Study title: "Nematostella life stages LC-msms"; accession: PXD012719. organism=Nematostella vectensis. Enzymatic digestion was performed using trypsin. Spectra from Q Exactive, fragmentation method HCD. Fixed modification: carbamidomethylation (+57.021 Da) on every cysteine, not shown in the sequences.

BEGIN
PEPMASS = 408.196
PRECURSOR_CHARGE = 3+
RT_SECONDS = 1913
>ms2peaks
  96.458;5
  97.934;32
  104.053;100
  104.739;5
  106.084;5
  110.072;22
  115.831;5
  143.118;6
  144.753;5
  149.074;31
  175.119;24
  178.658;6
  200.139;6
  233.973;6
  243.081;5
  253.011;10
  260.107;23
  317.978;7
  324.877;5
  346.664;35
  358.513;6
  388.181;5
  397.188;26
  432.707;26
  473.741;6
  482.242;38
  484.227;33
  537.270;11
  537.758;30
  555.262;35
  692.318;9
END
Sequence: MQVATHAHGDR (prob. 0.99)
Calculated monoisotopic mass: 1221.5673 Da
Residues the ladder does not order: M1-Q2, H8-D10
Ions assigned: y1 at 175.12, y4 at 484.23, y5 at 555.26, y6 at 692.32, y6²⁺ at 346.66, y7²⁺ at 397.19, y8²⁺ at 432.71, y9²⁺ at 482.24, b2 at 260.11, y7-H2O²⁺ at 388.18, y10-H2O²⁺ at 537.27, y10-NH3²⁺ at 537.76, b2-NH3 at 243.08, Imm-M at 104.05, Imm-H at 110.07